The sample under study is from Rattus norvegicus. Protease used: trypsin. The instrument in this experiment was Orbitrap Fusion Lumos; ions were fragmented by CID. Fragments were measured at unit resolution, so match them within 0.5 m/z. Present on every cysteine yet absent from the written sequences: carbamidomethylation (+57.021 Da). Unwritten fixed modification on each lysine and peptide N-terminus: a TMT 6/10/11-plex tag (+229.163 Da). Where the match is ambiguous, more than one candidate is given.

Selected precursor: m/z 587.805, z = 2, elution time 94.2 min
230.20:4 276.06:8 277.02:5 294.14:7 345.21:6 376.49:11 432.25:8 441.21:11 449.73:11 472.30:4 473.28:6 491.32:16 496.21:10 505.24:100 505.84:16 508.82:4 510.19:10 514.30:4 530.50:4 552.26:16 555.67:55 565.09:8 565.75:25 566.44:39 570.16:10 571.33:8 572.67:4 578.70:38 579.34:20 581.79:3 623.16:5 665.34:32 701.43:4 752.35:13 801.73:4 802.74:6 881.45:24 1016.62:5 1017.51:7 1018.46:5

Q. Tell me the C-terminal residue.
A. F = phenylalanine.

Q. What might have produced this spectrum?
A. {"GQHLSEQF": 0.98}

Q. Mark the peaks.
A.
b7++	505.24
prec-H2O++	578.70
b4	665.34
b6	881.45
b3	552.26
b5	752.35
b6++	441.21
y4	510.19
y2-H2O	276.06
y2	294.14
y5	623.16

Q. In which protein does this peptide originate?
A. Glutathione S-transferase theta-2 (Gstt2, P30713), residues 38 to 45.

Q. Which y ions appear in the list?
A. y2, y4 and y5.

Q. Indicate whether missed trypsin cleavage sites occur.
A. Missed sites: 0.